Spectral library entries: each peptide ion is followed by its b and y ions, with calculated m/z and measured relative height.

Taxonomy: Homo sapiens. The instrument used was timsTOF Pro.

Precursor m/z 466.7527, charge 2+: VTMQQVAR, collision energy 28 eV
m/z 246.1561 I 272 assignment y2+
m/z 345.2245 I 517 assignment y3+
m/z 473.2831 I 471 assignment y4+
m/z 601.3416 I 754 assignment y5+
m/z 732.3821 I 999 assignment y6+
m/z 833.4298 I 348 assignment y7+

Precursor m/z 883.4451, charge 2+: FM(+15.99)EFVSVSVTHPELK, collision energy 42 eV
m/z 424.1537 I 616 assignment b3+
m/z 486.2922 I 460 assignment y4+
m/z 571.2221 I 584 assignment b4+
m/z 623.3511 I 415 assignment y5+
m/z 724.3988 I 240 assignment y6+
m/z 823.4672 I 999 assignment y7+
m/z 910.4993 I 376 assignment y8+
m/z 1009.5677 I 350 assignment y9+
m/z 1096.5997 I 318 assignment y10+
m/z 1195.6681 I 661 assignment y11+
m/z 1280.5980 I 370 assignment b11+
m/z 1342.7366 I 318 assignment y12+
m/z 1471.7792 I 58 assignment y13+

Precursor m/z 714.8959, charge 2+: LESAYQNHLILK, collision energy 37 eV
m/z 260.1969 I 806 assignment y2+
m/z 401.2031 I 771 assignment b4+
m/z 486.3650 I 999 assignment y4+
m/z 623.4239 I 911 assignment y5+
m/z 865.5254 I 622 assignment y7+
m/z 943.4268 I 745 assignment b8+
m/z 1028.5887 I 815 assignment y8+
m/z 1169.5950 I 298 assignment b10+
m/z 1186.6578 I 438 assignment y10+

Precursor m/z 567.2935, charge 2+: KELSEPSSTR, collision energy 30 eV
m/z 371.2289 I 410 assignment b3+
m/z 458.2609 I 455 assignment b4+
m/z 547.2834 I 813 assignment y5+
m/z 587.3035 I 999 assignment b5+
m/z 676.3260 I 423 assignment y6+
m/z 763.3581 I 525 assignment y7+
m/z 876.4421 I 608 assignment y8+
m/z 1005.4847 I 314 assignment y9+

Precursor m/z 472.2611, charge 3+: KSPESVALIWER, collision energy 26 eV
m/z 302.1661 I 999 assignment y4++
m/z 442.2296 I 488 assignment b4+
m/z 490.2408 I 359 assignment y3+
m/z 529.2617 I 493 assignment b5+
m/z 603.3250 I 281 assignment y4+
m/z 628.3301 I 433 assignment b6+
m/z 699.3672 I 134 assignment b7+
m/z 716.4090 I 212 assignment y5+
m/z 787.4461 I 433 assignment y6+
m/z 812.4512 I 299 assignment b8+

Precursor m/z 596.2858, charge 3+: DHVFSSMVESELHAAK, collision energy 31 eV
m/z 253.0931 I 886 assignment b2+
m/z 378.2060 I 999 assignment y7++
m/z 499.2299 I 575 assignment b4+
m/z 539.3300 I 773 assignment y5+
m/z 673.2940 I 584 assignment b6+
m/z 755.4046 I 886 assignment y7+
m/z 804.3345 I 509 assignment b7+
m/z 884.4472 I 679 assignment y8+
m/z 903.4029 I 594 assignment b8+
m/z 983.5156 I 311 assignment y9+
m/z 1032.4456 I 434 assignment b9+

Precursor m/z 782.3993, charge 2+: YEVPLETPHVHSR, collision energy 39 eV
m/z 293.1132 I 733 assignment b2+
m/z 392.1816 I 999 assignment b3+
m/z 399.2099 I 653 assignment y3+
m/z 602.3184 I 435 assignment b5+
m/z 635.3372 I 266 assignment y5+
m/z 732.3900 I 588 assignment y6+
m/z 833.4377 I 975 assignment y7+
m/z 962.4802 I 524 assignment y8+
m/z 1075.5643 I 709 assignment y9+
m/z 1172.6171 I 218 assignment y10+

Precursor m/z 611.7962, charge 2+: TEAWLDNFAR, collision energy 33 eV
m/z 302.1347 I 641 assignment b3+
m/z 488.2140 I 572 assignment b4+
m/z 507.2674 I 647 assignment y4+
m/z 622.2944 I 408 assignment y5+
m/z 735.3784 I 446 assignment y6+
m/z 921.4577 I 999 assignment y7+
m/z 992.4948 I 804 assignment y8+